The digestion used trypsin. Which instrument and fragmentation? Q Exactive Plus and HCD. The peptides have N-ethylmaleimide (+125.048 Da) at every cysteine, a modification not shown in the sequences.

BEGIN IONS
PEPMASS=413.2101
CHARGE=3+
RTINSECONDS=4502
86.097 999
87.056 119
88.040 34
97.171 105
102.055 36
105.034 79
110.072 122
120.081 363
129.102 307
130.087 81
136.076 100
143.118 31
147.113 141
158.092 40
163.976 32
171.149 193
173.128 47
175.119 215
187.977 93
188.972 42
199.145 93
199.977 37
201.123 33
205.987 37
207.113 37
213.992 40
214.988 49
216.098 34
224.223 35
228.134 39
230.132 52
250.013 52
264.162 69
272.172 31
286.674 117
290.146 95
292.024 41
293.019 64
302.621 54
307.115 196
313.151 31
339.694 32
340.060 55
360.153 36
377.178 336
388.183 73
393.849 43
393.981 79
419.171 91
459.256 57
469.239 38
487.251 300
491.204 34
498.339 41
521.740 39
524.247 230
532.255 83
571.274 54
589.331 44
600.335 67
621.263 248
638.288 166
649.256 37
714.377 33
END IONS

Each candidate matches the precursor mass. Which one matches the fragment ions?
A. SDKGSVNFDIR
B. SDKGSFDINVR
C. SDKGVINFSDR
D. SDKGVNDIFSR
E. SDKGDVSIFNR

Result: C, SDKGVINFSDR.

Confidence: very strong, 99%
Peaks accounted for: 86.10: imm(L/I), 120.08: imm(F), 377.18: y3, 487.25: b5, 621.26: y5-NH3, 524.25: y4, 175.12: y1, 638.29: y5, 87.06: imm(N), 290.15: y2, 532.26: b10^2, 388.18: b4, 600.34: b6, 459.26: a5, 158.09: y1-NH3, 228.13: internal-IN, 469.24: b5-H2O, 360.15: y3-NH3, 88.04: imm(D), 714.38: b7, 313.15: b3-H2O